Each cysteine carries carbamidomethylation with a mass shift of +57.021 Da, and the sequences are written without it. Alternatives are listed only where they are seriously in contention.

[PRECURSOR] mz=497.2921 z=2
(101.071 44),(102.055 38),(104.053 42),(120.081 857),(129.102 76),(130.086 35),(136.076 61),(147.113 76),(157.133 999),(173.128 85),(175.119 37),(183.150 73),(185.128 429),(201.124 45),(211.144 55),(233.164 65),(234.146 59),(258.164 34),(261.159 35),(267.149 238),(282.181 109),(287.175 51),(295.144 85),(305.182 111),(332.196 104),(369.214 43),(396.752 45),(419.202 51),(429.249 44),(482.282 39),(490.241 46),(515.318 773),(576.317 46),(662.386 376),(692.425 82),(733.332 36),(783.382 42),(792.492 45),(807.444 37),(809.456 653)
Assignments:
  147.113 y1 +K
  234.146 y2 +S
  305.182 y3 +A
  515.318 y5 +PL
  258.164 y5 2+
  662.386 y6 +F
  809.456 y7 +F
  185.128 b2 +AL
  332.196 b3 +F
  576.317 b5 +FP
  129.102 y1-H2O
  130.086 y1-NH3
  287.175 y3-H2O
  201.124 y4-NH3 2+
  157.133 a2
  183.150 internal PL-CO
  211.144 internal PL
  233.164 internal LF-CO
  261.159 internal LF
  267.149 internal FF-CO
  282.181 internal PLA
  295.144 internal FF
  369.214 internal PLAS
  429.249 internal FPLA
  120.081 imm F
First choice: ALFFPLASK, near certain
Modified residues: none; Calculated monoisotopic mass: 992.5695 Da; Stretches of unproven order: A1-L2

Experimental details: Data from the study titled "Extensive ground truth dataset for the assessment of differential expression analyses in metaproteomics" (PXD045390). Peptides were produced with trypsin as the protease. The mass spectrometer used was Orbitrap Exploris 480, with HCD as the fragmentation method.